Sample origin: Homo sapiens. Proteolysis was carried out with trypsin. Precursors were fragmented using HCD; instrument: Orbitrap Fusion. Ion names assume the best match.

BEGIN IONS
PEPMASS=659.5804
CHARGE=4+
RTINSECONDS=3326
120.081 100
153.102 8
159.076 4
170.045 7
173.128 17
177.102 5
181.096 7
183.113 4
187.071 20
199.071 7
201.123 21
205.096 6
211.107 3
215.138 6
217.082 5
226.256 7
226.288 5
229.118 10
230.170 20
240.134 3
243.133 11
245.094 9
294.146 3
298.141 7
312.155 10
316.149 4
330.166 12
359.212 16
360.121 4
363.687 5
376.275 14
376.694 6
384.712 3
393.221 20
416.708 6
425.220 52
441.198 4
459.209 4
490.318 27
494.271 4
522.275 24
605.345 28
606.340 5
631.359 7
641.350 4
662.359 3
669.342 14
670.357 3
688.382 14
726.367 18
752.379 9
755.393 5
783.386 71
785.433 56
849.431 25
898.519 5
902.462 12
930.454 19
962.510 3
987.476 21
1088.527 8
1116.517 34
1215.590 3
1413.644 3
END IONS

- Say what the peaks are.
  [(376.275, "y1"), (490.318, "y2"), (605.345, "y3"), (752.379, "y4"), (376.694, "y4^2"), (849.431, "y5"), (425.220, "y5^2"), (962.510, "y6"), (359.212, "b1"), (522.275, "b2"), (669.342, "b3"), (726.367, "b4"), (783.386, "b5"), (930.454, "b6"), (987.476, "b7"), (1116.517, "b8"), (1215.590, "b9"), (688.382, "y4-64"), (785.433, "y5-64"), (393.221, "y5-64^2"), (416.708, "y5-17^2"), (898.519, "y6-64"), (1413.644, "b11-18"), (641.350, "a3"), (755.393, "a5"), (902.462, "a6"), (1088.527, "a8"), (159.076, "internal-GE-28"), (173.128, "internal-SI-28"), (177.102, "internal-FG-28"), (183.113, "internal-SI-18"), (187.071, "internal-GE"), (199.071, "internal-ES-18"), (201.123, "internal-SI"), (205.096, "internal-FG"), (211.107, "internal-EV-18"), (215.138, "internal-IE-28"), (217.082, "internal-ES"), (229.118, "internal-EV"), (243.133, "internal-IE"), (245.094, "internal-PM(ox)"), (298.141, "internal-VES-18"), (312.155, "internal-ESI-18"), (316.149, "internal-VES"), (330.166, "internal-ESI"), (360.121, "internal-PM(ox)D"), (459.209, "internal-ESIE"), (120.081, "imm(F)"), (230.170, "cleaved tag")]

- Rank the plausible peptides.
  (tmt)-EYFGGFGEVESIELPM(ox)DNK(tmt) (confidence 99%)

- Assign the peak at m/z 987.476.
  The peak at m/z 987.476 is the ion b7, which here means the first 7 residues (EYFGGFG), charge 1+.

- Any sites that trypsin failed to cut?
  Count: 0.

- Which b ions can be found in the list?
  b1, b2, b3, b4, b5, b6, b7, b8 and b9.

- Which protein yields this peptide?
  Heterogeneous nuclear ribonucleoprotein D0 (HNRNPD, Q14103), residues 200 to 218.